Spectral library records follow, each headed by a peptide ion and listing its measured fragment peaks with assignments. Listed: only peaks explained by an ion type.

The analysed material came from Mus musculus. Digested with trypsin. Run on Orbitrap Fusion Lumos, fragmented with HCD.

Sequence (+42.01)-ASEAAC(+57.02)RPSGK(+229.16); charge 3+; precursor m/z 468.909
143.081 8 int. AA
183.076 18 b2-H2O
189.087 25 int. SE-CO
199.071 15 int. SE-H2O
201.087 9 b2
217.082 17 int. SE
230.170 31 cleaved tag
312.119 15 b3-H2O
330.129 11 b3
376.276 25 y1
387.245 13 y5++
433.297 33 y2
467.260 33 y6++
502.779 61 y7++
520.330 13 y3
538.298 100 y8++
593.814 16 y9-H2O++
602.818 19 y9++
617.382 64 y4
646.335 20 y10++
Match confidence: 0.99

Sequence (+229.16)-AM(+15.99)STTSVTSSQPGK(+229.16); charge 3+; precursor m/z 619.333
147.076 1 int. SS-CO
157.061 1 int. SS-H2O
161.092 2 int. ST-CO
171.076 4 int. ST-H2O
175.071 2 int. SS
183.113 1 int. VT-H2O
189.087 3 int. ST
198.087 1 int. SQ-H2O
201.123 2 int. VT
216.098 3 int. SQ
230.170 11 cleaved tag
265.679 11 y3++
270.145 3 int. TSV-H2O
288.155 1 int. TSV
301.207 2 b1
376.276 14 y1
384.245 1 b2-CH4SO
430.231 1 b2-H2O
433.297 22 y2
448.243 4 b2
471.277 1 b3-CH4SO
512.339 1 y3-H2O
530.350 100 y3
535.275 3 b3
572.325 2 b4-CH4SO
608.328 1 a4
636.323 9 b4
640.398 1 y4-H2O
641.382 8 y4-NH3
658.409 3 y4
673.372 4 b5-CH4SO
709.375 1 a5
719.360 4 b5-H2O
728.414 1 y5-NH3
737.370 14 b5
745.441 4 y5
760.404 9 b6-CH4SO
796.407 2 a6
806.391 24 b6-H2O
815.446 2 y6-NH3
824.402 30 b6
832.473 4 y6
859.472 6 b7-CH4SO
895.476 4 a7
905.460 7 b7-H2O
916.494 2 y7-NH3
923.470 13 b7
933.520 4 y7
960.519 4 b8-CH4SO
1006.507 3 b8-H2O
1024.518 5 b8
1047.550 2 b9-CH4SO
1093.539 2 b9-H2O
1111.550 2 b9
1180.571 3 b10-H2O
1262.641 1 b11-CH4SO
Match confidence: 0.99

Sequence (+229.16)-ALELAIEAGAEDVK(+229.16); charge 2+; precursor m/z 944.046
215.139 3 int. LE-CO
230.170 99 cleaved tag
243.134 9 int. LE
273.213 19 a1
301.207 52 b1
314.171 4 int. ELA
373.136 3 int. GAED
376.276 75 y1
386.297 10 a2
414.291 33 b2
475.344 76 y2
515.339 21 a3
543.334 100 b3
590.372 19 y3
628.423 11 a4
656.418 70 b4
699.460 6 a5
719.414 11 y4
727.455 88 b5
790.451 10 y5
840.539 31 b6
847.472 25 y6
918.509 24 y7
935.541 14 p-NH3++
941.586 4 a7
969.581 30 b7
970.584 31 b7 isotope
1029.540 4 y8-H2O
1040.619 15 b8
1041.623 15 b8 isotope
1047.552 20 y8
1048.555 24 y8 isotope
1097.638 8 b9
1160.635 17 y9
1168.676 5 b10
1231.673 15 y10
1297.718 4 b11
1298.721 5 b11 isotope
1344.755 5 y11
1412.747 8 b12
1473.809 3 y12
Match confidence: 0.99

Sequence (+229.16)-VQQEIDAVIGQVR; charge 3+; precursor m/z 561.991
143.118 2 int. AV-CO
158.093 3 y1-NH3
159.077 2 int. DA-CO
171.113 2 int. AV
175.119 12 y1
185.165 3 int. VI-CO
186.087 6 int. GQ
187.071 3 int. DA
213.160 1 int. VI
229.118 7 int. ID
230.170 6 cleaved tag
240.098 3 int. QE-H2O
257.161 8 y2-NH3
258.109 3 int. QE
274.188 3 y2
285.156 3 int. GQV
286.140 5 int. DAV
299.172 7 int. IGQ
300.156 2 int. IDA
301.244 6 a1
329.239 25 b1
340.151 2 int. EID-H2O
358.162 1 int. EID
367.210 2 y10+++
385.220 2 y3-NH3
398.240 2 int. VIGQ
399.225 1 int. IDAV
402.247 4 y3
429.303 2 a2
440.272 2 b2-NH3
442.242 6 y4-NH3
457.298 49 b2
459.268 62 y4
555.326 6 y5-NH3
557.362 9 a3
568.330 3 b3-NH3
572.352 83 y5
585.357 55 b3
654.394 1 y6-NH3
671.421 29 y6
686.404 20 a4
697.373 9 b4-NH3
714.399 100 b4
742.458 32 y7
799.488 2 a5
827.484 8 b5
839.474 1 y8-H2O
840.459 2 y8-NH3
857.485 54 y8
924.500 2 b6-H2O
925.485 3 b6-NH3
942.510 50 b6
970.569 9 y9
985.553 3 a7
996.521 1 b7-NH3
1013.547 29 b7
1084.621 1 a8
1099.611 1 y10
1112.615 5 b8
Match confidence: 0.99

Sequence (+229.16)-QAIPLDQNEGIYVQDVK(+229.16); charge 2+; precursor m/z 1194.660
136.076 2 Y immonium
183.149 2 int. IP-CO
211.144 1 int. IP
230.170 31 cleaved tag
244.093 3 int. DQ
301.114 2 int. NEG
326.171 5 int. PLD
330.234 12 a1
343.161 2 int. VQD
358.229 46 b1
376.276 23 y1
401.271 18 a2
412.239 1 b2-NH3
429.266 100 b2
454.230 4 int. PLDQ
475.344 37 y2
506.225 2 int. YVQD
514.355 20 a3
525.323 1 b3-NH3
542.350 59 b3
568.273 2 int. PLDQN
590.371 10 y3
639.402 2 b4
697.315 4 int. PLDQNE
700.419 1 y4-H2O
701.404 3 y4-NH3
718.430 16 y4
724.491 1 a5
752.487 4 b5
817.498 10 y5
867.513 11 b6
980.561 15 y6
995.570 3 b7
1093.644 2 y7
1109.617 2 b8
1150.666 9 y8
1238.657 2 b9
1279.705 3 y9
1280.713 4 y9 isotope
1295.680 4 b10
1393.753 2 y10
1394.754 3 y10 isotope
1408.765 1 b11
1409.765 2 b11 isotope
1504.791 2 y11-NH3
1521.811 2 y11
1522.812 4 y11 isotope
1636.829 1 y12
1637.843 2 y12 isotope
1829.958 2 y14-NH3
1830.952 3 y14-NH3 isotope
1846.975 4 y14
Match confidence: 0.99

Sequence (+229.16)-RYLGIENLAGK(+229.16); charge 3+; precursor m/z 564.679
136.076 3 Y immonium
200.139 6 int. NL-CO
226.082 5 int. EN-H2O
228.134 4 int. NL
230.170 46 cleaved tag
244.092 4 int. EN
275.171 3 b2++
351.711 3 b4-NH3++
357.177 3 int. IEN
360.224 16 b4++
376.276 30 y1
386.271 5 b1
416.274 4 y2-NH3
416.766 7 b5++
433.297 80 y2
481.287 52 b6++
504.335 100 y3
529.796 12 b7-NH3++
532.308 10 b2-NH3
538.309 79 b7++
559.004 13 p-NH3+++
585.844 4 b8-H2O++
594.851 11 b8++
617.419 16 y4
630.370 9 b9++
645.392 8 b3-NH3
702.414 33 b4-NH3
714.433 3 y5-NH3
719.440 16 b4
731.461 15 y5
804.529 14 a5
815.497 14 b5-NH3
832.524 9 b5
843.479 4 y6-NH3
860.504 7 y6
933.569 11 a6
944.540 15 b6-NH3
961.566 22 b6
1047.612 8 a7
1058.583 14 b7-NH3
1075.609 42 b7
1160.698 12 a8
1188.692 3 b8
Match confidence: 0.99